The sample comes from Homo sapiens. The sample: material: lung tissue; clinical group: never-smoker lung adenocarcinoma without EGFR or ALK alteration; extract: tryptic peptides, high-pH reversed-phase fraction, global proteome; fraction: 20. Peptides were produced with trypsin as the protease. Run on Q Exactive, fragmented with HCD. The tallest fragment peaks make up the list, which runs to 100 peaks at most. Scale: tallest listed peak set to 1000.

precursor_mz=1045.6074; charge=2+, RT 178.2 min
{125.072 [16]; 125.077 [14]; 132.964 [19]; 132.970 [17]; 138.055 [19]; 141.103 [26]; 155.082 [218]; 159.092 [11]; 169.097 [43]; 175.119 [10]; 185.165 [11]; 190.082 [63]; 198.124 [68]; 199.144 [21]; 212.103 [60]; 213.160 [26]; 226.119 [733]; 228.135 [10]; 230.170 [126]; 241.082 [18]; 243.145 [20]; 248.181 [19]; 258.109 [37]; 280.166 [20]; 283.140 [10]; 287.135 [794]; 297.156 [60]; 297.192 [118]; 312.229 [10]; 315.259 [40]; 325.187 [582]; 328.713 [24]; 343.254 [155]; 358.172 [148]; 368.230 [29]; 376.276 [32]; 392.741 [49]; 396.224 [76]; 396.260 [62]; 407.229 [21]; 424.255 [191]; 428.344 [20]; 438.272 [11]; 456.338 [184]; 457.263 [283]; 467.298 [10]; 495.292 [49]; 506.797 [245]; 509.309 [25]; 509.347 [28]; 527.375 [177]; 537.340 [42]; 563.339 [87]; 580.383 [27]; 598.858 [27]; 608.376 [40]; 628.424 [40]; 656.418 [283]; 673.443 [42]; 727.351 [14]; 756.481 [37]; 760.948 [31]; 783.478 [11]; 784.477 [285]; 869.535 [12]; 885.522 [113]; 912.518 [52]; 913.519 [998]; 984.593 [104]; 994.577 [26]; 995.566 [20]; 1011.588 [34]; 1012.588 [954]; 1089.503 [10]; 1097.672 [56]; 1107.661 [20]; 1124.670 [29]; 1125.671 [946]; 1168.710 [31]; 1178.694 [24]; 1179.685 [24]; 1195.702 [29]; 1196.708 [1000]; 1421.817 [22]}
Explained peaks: 190.082 y3; 287.135 y4; 358.172 y5; 343.254 b1; 456.338 b2; 527.375 b3; 656.418 b4; 784.477 b5; 913.519 b6; 1012.588 b7; 1125.671 b8; 1196.708 b9; 1421.817 b11; 994.577 b7-H2O; 995.566 b7-NH3; 1107.661 b8-H2O; 1178.694 b9-H2O; 1179.685 b9-NH3; 315.259 a1; 428.344 a2; 628.424 a4; 756.481 a5; 885.522 a6; 984.593 a7; 1097.672 a8; 1168.710 a9; 141.103 internal AP-CO; 155.082 internal PG; 169.097 internal AP; 185.165 internal VL-CO; 198.124 internal PQ-CO; 199.144 internal VV; 212.103 internal PGG; 213.160 internal VL; 226.119 internal PQ; 228.135 internal QV; 258.109 internal EQ; 283.140 internal APGG; 297.156 internal APQ; 312.229 internal VVL; 325.187 internal PQV; 396.224 internal APQV; 424.255 internal PQVV; 537.340 internal PQVVL; 608.376 internal PQVVLA; 230.170 intact tag
Sequence: [TMT6plex]-LLAEQEVLAPQVVLAPGGG
Posterior probability: 0.99
PTMs: a TMT 6/10/11-plex tag on the N-terminus
Calculated mass: 2089.1986 Da
Intensity explained: 85%
Backbone bonds with an ion: 13 of 18
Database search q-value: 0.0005
Protein: Lysosomal alpha-mannosidase (MAN2B1, O00754)
Location: 858-876
Measured neutral mass: 2089.200 Da
Peptide ends: one end was not made by the enzyme